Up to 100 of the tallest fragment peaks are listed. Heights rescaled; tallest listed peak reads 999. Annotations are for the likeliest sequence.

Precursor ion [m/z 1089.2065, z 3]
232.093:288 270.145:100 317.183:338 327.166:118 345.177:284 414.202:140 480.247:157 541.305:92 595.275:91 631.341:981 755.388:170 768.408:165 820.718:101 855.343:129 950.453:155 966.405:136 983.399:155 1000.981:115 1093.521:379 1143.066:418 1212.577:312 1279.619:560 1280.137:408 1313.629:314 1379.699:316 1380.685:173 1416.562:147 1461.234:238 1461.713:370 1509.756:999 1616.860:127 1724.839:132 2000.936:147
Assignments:
ion	m/z
b3	232.093
int(PAT)	270.145
a4	317.183
b4-H2O	327.166
b4	345.177
b6	595.275
y6	631.341
y14^2	755.388
y7	768.408
y21^2	1093.521
y22^2	1143.066
y11	1212.577
y25^2	1279.619
y12	1313.629
y27^2	1379.699
y28^2	1461.234
y14	1509.756
y16	1724.839
Peptide: SSGLYSLSSVVSVTSSSQPVTC[Carbamidomethyl]NVAHPATNTK (90%)
Mods: carbamidomethylation on C22
Formula: C137H225N39O51S
Monoisotopic mass: 3264.5932 Da
Mass error: +1.4 ppm
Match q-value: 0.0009
Measured neutral mass: 3264.598 Da
Specificity: one end was not made by the enzyme

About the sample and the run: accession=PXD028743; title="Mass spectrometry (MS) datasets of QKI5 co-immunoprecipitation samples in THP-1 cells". Sample: Homo sapiens. Sample details: strain: THP-1; material: nuclear lysate; treatment: anti-QKI5 immunoprecipitation. Peptides were generated by digestion with trypsin. The mass spectrometer used was Q Exactive, with HCD as the fragmentation method.